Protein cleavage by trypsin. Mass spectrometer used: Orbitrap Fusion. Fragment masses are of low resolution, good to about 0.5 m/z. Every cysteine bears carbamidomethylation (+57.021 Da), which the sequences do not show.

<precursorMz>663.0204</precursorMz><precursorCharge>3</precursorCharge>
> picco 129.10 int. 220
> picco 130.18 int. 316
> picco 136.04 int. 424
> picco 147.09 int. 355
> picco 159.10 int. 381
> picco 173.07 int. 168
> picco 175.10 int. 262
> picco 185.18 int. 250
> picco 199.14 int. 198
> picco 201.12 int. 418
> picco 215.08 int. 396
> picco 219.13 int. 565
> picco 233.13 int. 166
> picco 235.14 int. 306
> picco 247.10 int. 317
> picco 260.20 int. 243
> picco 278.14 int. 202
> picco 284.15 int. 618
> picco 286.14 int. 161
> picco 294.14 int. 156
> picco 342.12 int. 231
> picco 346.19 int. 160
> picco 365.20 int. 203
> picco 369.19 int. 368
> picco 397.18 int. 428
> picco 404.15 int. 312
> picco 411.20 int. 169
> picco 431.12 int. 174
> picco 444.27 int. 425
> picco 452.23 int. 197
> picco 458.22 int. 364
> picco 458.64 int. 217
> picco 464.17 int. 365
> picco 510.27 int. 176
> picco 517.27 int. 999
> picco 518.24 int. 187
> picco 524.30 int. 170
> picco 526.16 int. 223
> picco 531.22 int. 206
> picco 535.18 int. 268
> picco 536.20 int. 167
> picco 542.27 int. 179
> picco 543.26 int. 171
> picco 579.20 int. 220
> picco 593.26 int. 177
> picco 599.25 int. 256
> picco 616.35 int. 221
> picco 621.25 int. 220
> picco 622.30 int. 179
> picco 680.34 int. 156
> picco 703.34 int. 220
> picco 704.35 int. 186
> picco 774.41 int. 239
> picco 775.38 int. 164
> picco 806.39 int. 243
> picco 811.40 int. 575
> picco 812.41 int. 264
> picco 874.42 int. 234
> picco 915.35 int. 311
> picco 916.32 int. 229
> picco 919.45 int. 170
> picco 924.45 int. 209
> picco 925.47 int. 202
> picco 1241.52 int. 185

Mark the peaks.
147.09 -> y1 +K | 278.14 -> y2 +M | 464.17 -> y3 +W | 346.19 -> y5++ +QV | 806.39 -> y6 +D | 919.45 -> y7 +I | 1241.52 -> y10 +NAH | 621.25 -> y10++ | 247.10 -> b2 +VF | 431.12 -> b8++ | 535.18 -> b10++ +AH | 129.10 -> y1-H2O | 260.20 -> y2-H2O | 342.12 -> b3-H2O | 219.13 -> a2 | 159.10 -> imm(W)

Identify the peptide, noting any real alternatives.
VFISSVINAHIDQVWMK - 99%

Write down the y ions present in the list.
y1, y2, y3, y5, y6, y7 and y10.

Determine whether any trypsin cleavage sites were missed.
No site was missed.

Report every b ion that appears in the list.
b2, b8 and b10.